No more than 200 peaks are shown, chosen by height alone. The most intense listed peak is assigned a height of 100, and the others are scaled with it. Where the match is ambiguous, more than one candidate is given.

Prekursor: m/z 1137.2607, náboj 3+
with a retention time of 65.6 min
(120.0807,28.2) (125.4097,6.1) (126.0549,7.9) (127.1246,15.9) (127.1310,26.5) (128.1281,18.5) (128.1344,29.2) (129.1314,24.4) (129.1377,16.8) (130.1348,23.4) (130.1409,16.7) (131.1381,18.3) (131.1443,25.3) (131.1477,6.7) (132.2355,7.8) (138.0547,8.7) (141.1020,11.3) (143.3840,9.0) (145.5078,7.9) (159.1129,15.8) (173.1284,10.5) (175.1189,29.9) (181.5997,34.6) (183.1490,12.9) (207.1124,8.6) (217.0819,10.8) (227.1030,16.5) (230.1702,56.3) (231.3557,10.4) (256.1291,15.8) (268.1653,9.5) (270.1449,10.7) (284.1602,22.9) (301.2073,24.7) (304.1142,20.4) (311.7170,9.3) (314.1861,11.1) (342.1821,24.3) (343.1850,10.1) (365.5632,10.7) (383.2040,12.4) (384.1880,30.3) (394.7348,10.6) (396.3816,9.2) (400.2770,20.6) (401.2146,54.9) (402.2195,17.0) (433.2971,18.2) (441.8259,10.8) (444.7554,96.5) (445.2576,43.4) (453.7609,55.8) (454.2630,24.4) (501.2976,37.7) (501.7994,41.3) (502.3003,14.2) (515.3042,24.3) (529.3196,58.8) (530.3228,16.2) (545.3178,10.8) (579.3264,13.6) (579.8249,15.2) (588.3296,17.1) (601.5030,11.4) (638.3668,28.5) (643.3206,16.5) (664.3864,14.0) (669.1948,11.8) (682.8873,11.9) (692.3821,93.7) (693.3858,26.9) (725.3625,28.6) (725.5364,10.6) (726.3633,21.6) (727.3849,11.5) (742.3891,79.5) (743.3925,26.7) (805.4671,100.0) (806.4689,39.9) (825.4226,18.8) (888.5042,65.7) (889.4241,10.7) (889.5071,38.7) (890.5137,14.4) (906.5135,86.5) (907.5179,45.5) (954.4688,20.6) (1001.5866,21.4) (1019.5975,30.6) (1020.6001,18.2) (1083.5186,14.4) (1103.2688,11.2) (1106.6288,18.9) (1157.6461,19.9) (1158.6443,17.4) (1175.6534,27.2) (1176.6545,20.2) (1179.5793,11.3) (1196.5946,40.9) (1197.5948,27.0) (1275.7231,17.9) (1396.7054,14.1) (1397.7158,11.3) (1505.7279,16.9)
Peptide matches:
#1 (+229.16)-AVEYLTLSSVASTDVLATVLEEM(+15.99)PPFPER [90%]
PTMs: a TMT 6/10/11-plex tag on the N-terminus and oxidation on M23
Monoisotopic mass: 3408.7577 Da
Mass error: +0.7 ppm
Intensity explained: 65%
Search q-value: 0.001
Observed mass: 3408.760 Da
Residues whose order the peaks leave open: S9-E22, P24-F26, P27-E28
Ions assigned:
  175.1189 y1
  401.2146 y3
  742.3891 y6
  889.4241 y7
  301.2073 b1
  400.2770 b2
  529.3196 b3
  692.3821 b4
  805.4671 b5
  906.5135 b6
  1019.5975 b7
  1106.6288 b8
  383.2040 y3-H2O
  384.1880 y3-NH3
  725.3625 y6-NH3
  825.4226 y7-CH4SO
  954.4688 y8-CH4SO
  1083.5186 y9-CH4SO
  1196.5946 y10-CH4SO
  1396.7054 y12-CH4SO
  888.5042 b6-H2O
  1001.5866 b7-H2O
  1175.6534 b9-H2O
  664.3864 a4
  217.0819 internal TD
  227.1030 internal PE
  304.1142 internal STD
  342.1821 internal PPF
  120.0807 F immonium
  230.1702 cleaved tag
  127.1246 tag reporter
  127.1310 tag reporter
  128.1281 tag reporter
  128.1344 tag reporter
  129.1314 tag reporter
  129.1377 tag reporter
  130.1348 tag reporter
  130.1409 tag reporter
  131.1381 tag reporter
  131.1443 tag reporter
  131.1477 tag reporter
  343.1850 internal PPF iso1
  402.2195 y3 iso1
  530.3228 b3 iso1
  693.3858 b4 iso1
  726.3633 y6-NH3 iso1
  743.3925 y6 iso1
  806.4689 b5 iso1
  889.5071 b6-H2O iso1
  890.5137 b6-H2O iso2
  907.5179 b6 iso1
  1020.6001 b7 iso1
  1176.6545 b9-H2O iso1
  1197.5948 y10-CH4SO iso1
  1397.7158 y12-CH4SO iso1

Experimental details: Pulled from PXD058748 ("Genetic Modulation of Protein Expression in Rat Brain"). This sample is of Rattus norvegicus origin. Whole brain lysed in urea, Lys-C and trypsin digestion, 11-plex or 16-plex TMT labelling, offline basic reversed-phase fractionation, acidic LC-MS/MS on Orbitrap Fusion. Recorded for this sample: material: whole brain. enzyme=trypsin. Mass spectrometer Orbitrap Fusion, fragmentation HCD.